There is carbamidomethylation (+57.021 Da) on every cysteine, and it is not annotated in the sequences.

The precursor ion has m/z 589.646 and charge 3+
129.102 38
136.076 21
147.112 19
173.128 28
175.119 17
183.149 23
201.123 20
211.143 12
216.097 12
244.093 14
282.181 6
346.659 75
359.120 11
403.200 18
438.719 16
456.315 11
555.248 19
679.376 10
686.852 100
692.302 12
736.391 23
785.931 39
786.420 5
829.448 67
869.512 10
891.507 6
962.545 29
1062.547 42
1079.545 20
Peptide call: RDPADHIAFGASALLGR [90%]
Monoisotopic mass: 1765.9224 Da; Bonds covered: 5 of 16; From protein: OLD protein-like TOPRIM domain-containing protein (PP_3680, Q88GP0); Protein's organism: Pseudomonas putida; Precursor neutral mass: 1765.916 Da; Order not fixed by the main ion series: R1-D5, F9-G16
Fragment matches: y1 (175.119); internal GAS (216.097); b6++ (346.659); b7++ (403.200); b8++ (438.719); b5 (555.248); b6 (692.302); y9 (891.507); y10 (962.545)

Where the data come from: Sample organism: Pseudomonas putida KT2440. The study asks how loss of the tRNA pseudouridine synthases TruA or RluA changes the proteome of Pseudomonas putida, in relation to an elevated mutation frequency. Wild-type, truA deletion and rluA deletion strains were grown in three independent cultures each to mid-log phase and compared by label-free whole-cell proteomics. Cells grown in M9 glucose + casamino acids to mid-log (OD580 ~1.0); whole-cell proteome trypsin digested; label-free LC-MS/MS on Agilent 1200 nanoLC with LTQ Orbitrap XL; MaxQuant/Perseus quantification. The sample: strain: PaW85 (KT2440 isogenic); material: whole cells; genotype: truA deletion; medium: M9 glucose + casamino acids; time: mid-log phase. enzyme=trypsin. Instrument of acquisition: LTQ Orbitrap XL.